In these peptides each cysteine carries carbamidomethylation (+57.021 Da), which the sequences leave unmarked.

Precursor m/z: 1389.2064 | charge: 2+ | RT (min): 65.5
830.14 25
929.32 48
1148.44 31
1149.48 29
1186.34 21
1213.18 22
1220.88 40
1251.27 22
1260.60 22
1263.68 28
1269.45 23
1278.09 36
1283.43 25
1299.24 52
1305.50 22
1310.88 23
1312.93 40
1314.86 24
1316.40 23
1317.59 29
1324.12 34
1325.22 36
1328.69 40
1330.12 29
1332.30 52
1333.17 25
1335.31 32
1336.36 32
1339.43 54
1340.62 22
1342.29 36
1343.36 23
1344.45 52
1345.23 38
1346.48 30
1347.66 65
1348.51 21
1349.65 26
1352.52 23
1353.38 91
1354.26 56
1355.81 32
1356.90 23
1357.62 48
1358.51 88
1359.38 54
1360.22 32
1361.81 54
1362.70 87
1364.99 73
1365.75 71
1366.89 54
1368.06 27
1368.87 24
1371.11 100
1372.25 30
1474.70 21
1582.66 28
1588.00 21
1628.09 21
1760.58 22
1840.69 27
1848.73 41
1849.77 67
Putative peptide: KQETVEDVPCGNTVALVGLDQYITK
Conf.: 90%
Chemical formula: C120H197N31O42S
Precursor error: +1.1 ppm
Matched peaks: b7 = 830.14; b8 = 929.32; b10 = 1186.34; y11 = 1220.88; b24^2 or y24-H2O^2 = 1316.40; y24^2 = 1325.22; b12 = 1357.62; b17 = 1840.69; y17 = 1848.73

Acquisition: The peptides come from proteins digested with trypsin. Which fragmentation method? CID. The fragment scans are low resolution (about ±0.5 m/z).